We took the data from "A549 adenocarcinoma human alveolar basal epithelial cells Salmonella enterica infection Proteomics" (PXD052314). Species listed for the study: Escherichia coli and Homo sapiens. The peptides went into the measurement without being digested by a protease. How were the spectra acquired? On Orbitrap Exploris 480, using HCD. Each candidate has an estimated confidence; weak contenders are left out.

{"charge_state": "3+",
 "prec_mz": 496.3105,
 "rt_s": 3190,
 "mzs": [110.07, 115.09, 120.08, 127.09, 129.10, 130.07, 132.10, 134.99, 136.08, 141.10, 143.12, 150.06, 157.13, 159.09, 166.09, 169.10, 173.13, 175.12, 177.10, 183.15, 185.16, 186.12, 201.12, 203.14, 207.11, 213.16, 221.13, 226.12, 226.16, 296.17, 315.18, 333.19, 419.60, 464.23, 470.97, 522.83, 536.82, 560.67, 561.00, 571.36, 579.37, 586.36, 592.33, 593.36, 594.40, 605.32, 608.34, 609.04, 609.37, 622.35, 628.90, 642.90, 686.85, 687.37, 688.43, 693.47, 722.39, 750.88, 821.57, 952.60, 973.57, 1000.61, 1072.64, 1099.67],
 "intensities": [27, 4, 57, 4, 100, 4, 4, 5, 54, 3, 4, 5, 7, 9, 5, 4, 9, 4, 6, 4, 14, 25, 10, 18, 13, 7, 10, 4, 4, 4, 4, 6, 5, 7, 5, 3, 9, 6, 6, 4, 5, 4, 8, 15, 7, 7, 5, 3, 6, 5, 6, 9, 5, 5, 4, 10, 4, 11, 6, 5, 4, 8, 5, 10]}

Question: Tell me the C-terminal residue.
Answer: Alanine, A.

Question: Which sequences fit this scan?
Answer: GKFMKPGKVVLVLA, probability 99%

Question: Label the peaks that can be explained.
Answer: 203.14 (y2 +LA), 186.12 (b2 +GK), 333.19 (b3 +F), 464.23 (b4 +M), 592.33 (b5 +K), 973.57 (b9), 1072.64 (b10 +V), 536.82 (b10^2+), 593.36 (b11^2+ +L), 642.90 (b12^2+ +V), 169.10 (b2-NH3), 315.18 (b3-H2O), 594.40 (int. PGKVVL), 120.08 (imm(F))

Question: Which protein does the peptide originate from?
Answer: Large ribosomal subunit protein eL27 (RPL27, P61353, Homo sapiens), residues 2 to 15.

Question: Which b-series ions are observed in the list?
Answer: b2, b3, b4, b5, b9, b10, b11 and b12.